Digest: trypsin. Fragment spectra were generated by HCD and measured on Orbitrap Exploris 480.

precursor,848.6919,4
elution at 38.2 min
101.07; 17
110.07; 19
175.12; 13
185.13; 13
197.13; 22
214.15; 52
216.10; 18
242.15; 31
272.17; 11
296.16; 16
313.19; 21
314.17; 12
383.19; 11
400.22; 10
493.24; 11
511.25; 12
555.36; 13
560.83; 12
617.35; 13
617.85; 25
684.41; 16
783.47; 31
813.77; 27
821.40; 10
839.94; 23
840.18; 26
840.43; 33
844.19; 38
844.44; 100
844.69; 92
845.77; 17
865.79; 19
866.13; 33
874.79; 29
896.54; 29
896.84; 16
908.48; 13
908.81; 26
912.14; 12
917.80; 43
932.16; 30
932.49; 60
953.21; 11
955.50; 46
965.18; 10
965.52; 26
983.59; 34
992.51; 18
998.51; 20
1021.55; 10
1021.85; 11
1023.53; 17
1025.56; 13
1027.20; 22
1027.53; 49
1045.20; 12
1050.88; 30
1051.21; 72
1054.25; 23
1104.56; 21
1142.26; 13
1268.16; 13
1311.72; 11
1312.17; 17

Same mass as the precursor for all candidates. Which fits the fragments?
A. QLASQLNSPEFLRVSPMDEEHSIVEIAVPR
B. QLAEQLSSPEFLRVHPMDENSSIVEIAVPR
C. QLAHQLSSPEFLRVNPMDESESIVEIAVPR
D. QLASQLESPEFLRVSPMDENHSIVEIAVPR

D. Matching b and y ions: 15 for A, 14 for B, 11 for C and 19 for D.

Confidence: 99%
Assignments: 101.07 -> a1+; 110.07 -> Imm-H; 175.12 -> y1+; 185.13 -> int(LA); 197.13 -> int(VP); 214.15 -> a2+; 216.10 -> int(SQ); 242.15 -> b2+; 272.17 -> y2+; 296.16 -> b3-NH3+; 313.19 -> b3+; 314.17 -> int(EIA); 383.19 -> b4-NH3+; 400.22 -> b4+; 511.25 -> b5-NH3+; 555.36 -> y5+; 560.83 -> y10++; 617.85 -> y11++; 684.41 -> y6+; 783.47 -> y7+; 844.19 -> precursor-H2O++++; 844.44 -> precursor-NH3++++; 844.69 -> precursor-NH3++++ isotope; 845.77 -> y22+++; 874.79 -> y23+++; 896.54 -> y8+; 917.80 -> y24+++; 955.50 -> y25+++; 983.59 -> y9+; 1027.20 -> y27+++; 1027.53 -> y27+++ isotope; 1050.88 -> y28+++; 1051.21 -> y28+++ isotope; 1268.16 -> y22++